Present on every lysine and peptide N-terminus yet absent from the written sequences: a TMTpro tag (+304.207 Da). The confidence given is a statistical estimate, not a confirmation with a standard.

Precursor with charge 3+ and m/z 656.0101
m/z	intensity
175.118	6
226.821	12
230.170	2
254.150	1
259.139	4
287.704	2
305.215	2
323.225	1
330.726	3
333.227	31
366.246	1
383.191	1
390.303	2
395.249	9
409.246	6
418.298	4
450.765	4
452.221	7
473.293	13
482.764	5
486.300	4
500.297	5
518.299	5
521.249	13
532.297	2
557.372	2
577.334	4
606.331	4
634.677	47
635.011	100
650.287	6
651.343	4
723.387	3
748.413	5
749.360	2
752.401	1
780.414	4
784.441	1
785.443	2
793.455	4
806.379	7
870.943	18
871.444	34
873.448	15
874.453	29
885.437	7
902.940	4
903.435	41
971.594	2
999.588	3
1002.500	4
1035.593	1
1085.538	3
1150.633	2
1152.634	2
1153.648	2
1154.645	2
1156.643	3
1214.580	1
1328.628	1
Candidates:
1. IRNEM[Oxidation]VPGVEGGMTR: 0.99
Theoretical neutral mass: 1965.0097 Da
Error: -0.6 ppm
Bond coverage: 11 of 14
Observed mass: 1965.008 Da
Residues whose order the peaks leave open: N3-E4, M13-T14
Fragment annotation:
175.118	6	y1
226.821	12	?
230.170	2	?
254.150	1	VPG internal
259.139	4	y2-NH3
287.704	2	b2^2
305.215	2	whole tag
323.225	1	?
330.726	3	?
333.227	31	?
366.246	1	?
383.191	1	PGVE internal
390.303	2	a1
395.249	9	?
409.246	6	b4^2
418.298	4	b1
450.765	4	?
452.221	7	y9^2
473.293	13	?
482.764	5	b5^2
486.300	4	?
500.297	5	?
518.299	5	?
521.249	13	y5
532.297	2	b6^2
557.372	2	b2-NH3
577.334	4	?
606.331	4	?
634.677	47	p-CH4SO^3
635.011	100	p-CH4SO^3+i
650.287	6	y6
651.343	4	?
723.387	3	b10^2
748.413	5	?
749.360	2	y7
752.401	1	?
780.414	4	b12^2
784.441	1	?
785.443	2	?
793.455	4	?
806.379	7	y8
870.943	18	?
871.444	34	?
873.448	15	?
874.453	29	?
885.437	7	?
902.940	4	?
903.435	41	y9
971.594	2	?
999.588	3	b6-CH4SO
1002.500	4	y10
1035.593	1	?
1085.538	3	y11-CH4SO
1150.633	2	?
1152.634	2	?
1153.648	2	?
1154.645	2	?
1156.643	3	?
1214.580	1	y12-CH4SO
1328.628	1	y13-CH4SO

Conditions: Enzyme: trypsin. Spectra from Orbitrap Fusion Lumos.